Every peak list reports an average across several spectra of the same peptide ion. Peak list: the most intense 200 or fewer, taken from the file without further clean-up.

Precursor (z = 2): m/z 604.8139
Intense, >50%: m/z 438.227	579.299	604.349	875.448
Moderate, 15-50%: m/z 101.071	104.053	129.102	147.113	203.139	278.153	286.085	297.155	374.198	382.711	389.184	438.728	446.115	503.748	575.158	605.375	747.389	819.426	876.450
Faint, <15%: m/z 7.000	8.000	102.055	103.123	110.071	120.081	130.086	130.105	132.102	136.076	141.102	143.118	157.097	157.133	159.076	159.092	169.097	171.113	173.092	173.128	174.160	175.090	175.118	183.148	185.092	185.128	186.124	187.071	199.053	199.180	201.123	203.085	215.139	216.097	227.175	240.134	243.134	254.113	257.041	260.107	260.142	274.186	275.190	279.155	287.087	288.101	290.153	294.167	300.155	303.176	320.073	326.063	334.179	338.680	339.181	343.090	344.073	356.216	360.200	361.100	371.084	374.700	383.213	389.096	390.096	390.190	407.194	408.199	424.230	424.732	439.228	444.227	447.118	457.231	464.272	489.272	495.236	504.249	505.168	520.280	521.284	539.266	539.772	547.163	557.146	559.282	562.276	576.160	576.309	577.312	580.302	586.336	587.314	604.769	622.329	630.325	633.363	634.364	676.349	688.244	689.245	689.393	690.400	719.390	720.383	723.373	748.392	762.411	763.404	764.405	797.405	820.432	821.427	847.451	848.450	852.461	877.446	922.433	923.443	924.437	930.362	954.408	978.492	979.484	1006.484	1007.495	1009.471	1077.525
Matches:
  RHGLDPAQMAL (99%)
Modified residues: none | Elemental formula: C51H85N17O15S | Theoretical neutral mass: 1207.6132 Da | Matched intensity: 42% | Protein's organism: Escherichia coli | Residues the ladder does not order: R1-H2, G3-L4
Labelled peaks: 132.102 -> y1, 203.139 -> y2, 334.179 -> y3, 630.325 -> y6, 294.167 -> b2, 464.272 -> b4, 579.299 -> b5, 290.153 -> b5 2+, 676.349 -> b6, 338.680 -> b6 2+, 747.389 -> b7, 374.198 -> b7 2+, 875.448 -> b8, 438.227 -> b8 2+, 1006.484 -> b9, 503.748 -> b9 2+, 1077.525 -> b10, 539.266 -> b10 2+, 185.128 -> y2-H2O, 444.227 -> y4-H2O, 562.276 -> b5-NH3, 495.236 -> b9-NH3 2+, 719.390 -> a7, 847.451 -> a8, 978.492 -> a9, 297.155 -> internal-PAQ, 101.071 -> immonium Q, 104.053 -> immonium M, 110.071 -> immonium H, 339.181 -> b6 2+ isotope, 374.700 -> b7 2+ isotope, 438.728 -> b8 2+ isotope, 439.228 -> b8 2+ 2nd isotope, 504.249 -> b9 2+ isotope, 539.772 -> b10 2+ isotope, 580.302 -> b5 isotope, 720.383 -> a7 isotope, 748.392 -> b7 isotope, 848.450 -> a8 isotope, 876.450 -> b8 isotope, 877.446 -> b8 2nd isotope, 979.484 -> a9 isotope, 1007.495 -> b9 isotope

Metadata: Biological source: Escherichia coli. Peptides were fragmented with HCD.